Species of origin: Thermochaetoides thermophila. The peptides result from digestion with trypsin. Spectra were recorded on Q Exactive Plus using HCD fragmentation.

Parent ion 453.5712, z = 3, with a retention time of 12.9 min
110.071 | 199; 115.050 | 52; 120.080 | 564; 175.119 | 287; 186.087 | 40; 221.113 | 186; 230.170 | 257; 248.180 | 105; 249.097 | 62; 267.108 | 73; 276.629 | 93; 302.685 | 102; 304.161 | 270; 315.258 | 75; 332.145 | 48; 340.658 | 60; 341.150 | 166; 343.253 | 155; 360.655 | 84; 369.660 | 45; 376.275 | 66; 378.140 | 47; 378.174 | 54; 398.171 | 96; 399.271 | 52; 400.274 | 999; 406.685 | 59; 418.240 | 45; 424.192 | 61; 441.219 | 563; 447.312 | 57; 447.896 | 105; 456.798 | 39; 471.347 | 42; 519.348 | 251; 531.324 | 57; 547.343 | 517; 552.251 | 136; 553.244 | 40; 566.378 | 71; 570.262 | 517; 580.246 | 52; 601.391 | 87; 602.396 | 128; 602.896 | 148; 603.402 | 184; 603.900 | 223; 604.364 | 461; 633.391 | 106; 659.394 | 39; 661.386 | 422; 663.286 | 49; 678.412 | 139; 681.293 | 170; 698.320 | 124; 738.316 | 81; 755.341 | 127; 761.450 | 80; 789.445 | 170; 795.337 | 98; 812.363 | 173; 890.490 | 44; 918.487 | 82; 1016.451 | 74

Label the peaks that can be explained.
* 110.071 = immonium H
* 115.050 = internal GG
* 120.080 = immonium F
* 175.119 = y(1)+
* 186.087 = internal GQ
* 221.113 = y(3)++
* 230.170 = intact tag
* 249.097 = internal EH-H2O
* 267.108 = internal EH
* 276.629 = y(4)-H2O++
* 304.161 = y(2)+
* 315.258 = a(1)+
* 340.658 = y(5)-H2O++
* 341.150 = y(5)-NH3++
* 343.253 = b(1)+
* 369.660 = y(6)-NH3++
* 378.174 = y(6)++
* 398.171 = y(7)-NH3++
* 400.274 = b(2)+
* 406.685 = y(7)++
* 424.192 = y(3)-NH3+
* 441.219 = y(3)+
* 447.896 = p-NH3+++
* 519.348 = a(3)+
* 547.343 = b(3)+
* 552.251 = y(4)-H2O+
* 570.262 = y(4)+
* 604.364 = b(4)+
* 633.391 = a(5)+
* 661.386 = b(5)+
* 681.293 = y(5)-NH3+
* 698.320 = y(5)+
* 738.316 = y(6)-NH3+
* 755.341 = y(6)+
* 761.450 = a(6)+
* 789.445 = b(6)+
* 795.337 = y(7)-NH3+
* 812.363 = y(7)+
* 890.490 = a(7)+
* 918.487 = b(7)+
* 1016.451 = y(9)+

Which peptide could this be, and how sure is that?
#1 (tmt)-LGFGGQEHER | very strong